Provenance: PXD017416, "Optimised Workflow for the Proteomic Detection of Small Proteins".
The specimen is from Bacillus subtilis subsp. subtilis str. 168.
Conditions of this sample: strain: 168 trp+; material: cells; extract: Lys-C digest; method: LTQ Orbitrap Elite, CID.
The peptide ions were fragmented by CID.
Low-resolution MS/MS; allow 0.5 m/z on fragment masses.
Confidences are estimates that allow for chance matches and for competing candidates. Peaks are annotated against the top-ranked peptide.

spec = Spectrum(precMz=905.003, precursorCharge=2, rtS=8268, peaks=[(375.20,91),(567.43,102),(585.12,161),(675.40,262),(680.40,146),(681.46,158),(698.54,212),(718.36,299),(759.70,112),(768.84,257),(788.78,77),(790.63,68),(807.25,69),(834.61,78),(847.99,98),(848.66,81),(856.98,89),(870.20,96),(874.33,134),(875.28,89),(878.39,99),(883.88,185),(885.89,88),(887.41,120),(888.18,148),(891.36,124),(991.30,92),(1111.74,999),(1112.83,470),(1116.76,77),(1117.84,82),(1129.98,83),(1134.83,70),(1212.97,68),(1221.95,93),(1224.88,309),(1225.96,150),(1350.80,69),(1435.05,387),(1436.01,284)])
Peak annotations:
ion	m/z
y7	675.40
y8 +I	788.78
y11 +PIL	1111.74
y12 +L	1224.88
y14 +PI	1435.05
y14++	718.36
y15++ +T	768.84
b3 +[Carbamidomethyl]-SET	375.20
b6 +PIL	698.54
b10	1134.83
y15-H2O++	759.70
b5-H2O	567.43
b6-H2O	680.40
b10-H2O	1116.76
y11 iso1	1112.83
y12 iso1	1225.96
Interpretation: [Carbamidomethyl]-SETPILPILIGDEGVAK (35%)